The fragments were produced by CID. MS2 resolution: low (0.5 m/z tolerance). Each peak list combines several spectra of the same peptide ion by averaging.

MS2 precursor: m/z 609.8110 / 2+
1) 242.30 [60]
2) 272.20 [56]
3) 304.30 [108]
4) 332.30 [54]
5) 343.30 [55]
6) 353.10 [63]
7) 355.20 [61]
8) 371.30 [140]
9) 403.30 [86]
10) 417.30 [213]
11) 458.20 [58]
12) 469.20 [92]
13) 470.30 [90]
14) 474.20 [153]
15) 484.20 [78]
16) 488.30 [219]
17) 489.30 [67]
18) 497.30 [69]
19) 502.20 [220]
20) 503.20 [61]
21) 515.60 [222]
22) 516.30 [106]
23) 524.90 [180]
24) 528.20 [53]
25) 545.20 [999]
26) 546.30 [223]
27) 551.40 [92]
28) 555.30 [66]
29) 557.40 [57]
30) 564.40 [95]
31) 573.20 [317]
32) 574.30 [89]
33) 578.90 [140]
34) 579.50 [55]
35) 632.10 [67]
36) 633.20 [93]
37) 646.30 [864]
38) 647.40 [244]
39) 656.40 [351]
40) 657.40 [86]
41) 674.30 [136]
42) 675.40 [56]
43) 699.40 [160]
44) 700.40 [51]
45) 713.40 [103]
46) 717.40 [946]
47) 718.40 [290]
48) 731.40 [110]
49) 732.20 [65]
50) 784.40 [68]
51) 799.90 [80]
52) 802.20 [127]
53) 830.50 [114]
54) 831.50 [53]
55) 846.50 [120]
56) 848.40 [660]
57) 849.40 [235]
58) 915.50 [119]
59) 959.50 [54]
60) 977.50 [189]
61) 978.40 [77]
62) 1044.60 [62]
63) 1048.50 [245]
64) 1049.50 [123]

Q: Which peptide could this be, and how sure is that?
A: VAAEMATGAIER
P(correct): 99%

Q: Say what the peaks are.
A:
* 545.20 = y_5
* 717.40 = y_7
* 646.30 = y_6
* 848.40 = y_8
* 573.20 = b_6
* 718.40 = y_7 M+1
* 1048.50 = y_10
* 647.40 = y_6 M+1
* 849.40 = y_8 M+1
* 546.30 = y_5 M+1
* 502.20 = b_5
* 488.30 = y_4
* 417.30 = y_3
* 977.50 = y_9
* 524.90 = y_10++
* 699.40 = y_7-H2O
* 474.20 = a_5
* 371.30 = b_4
* 674.30 = b_7
* 1049.50 = y_10 M+1
* 915.50 = b_10
* 731.40 = b_8
* 713.40 = b_8-H2O
* 574.30 = b_6 M+1
* 484.20 = b_5-H2O
* 978.40 = y_9 M+1
* 784.40 = b_9-H2O
* 555.30 = b_6-H2O
* 353.10 = b_4-H2O
* 1044.60 = b_11
* 503.20 = b_5 M+1
* 675.40 = b_7 M+1
* 343.30 = a_4
* 959.50 = y_9-H2O
* 528.20 = y_5-NH3

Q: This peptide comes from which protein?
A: Protein YdeJ (ydeJ, P31131), residues 93 to 104.

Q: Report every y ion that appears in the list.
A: y3, y4, y5, y6, y7, y8, y9 and y10.

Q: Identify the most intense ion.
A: That's y_5 at m/z 545.20, in other words the last 5 residues (GAIER), charge 1+.

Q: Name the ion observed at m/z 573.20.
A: m/z 573.20 = b_6; the first 6 residues (VAAEMA), charge 1+.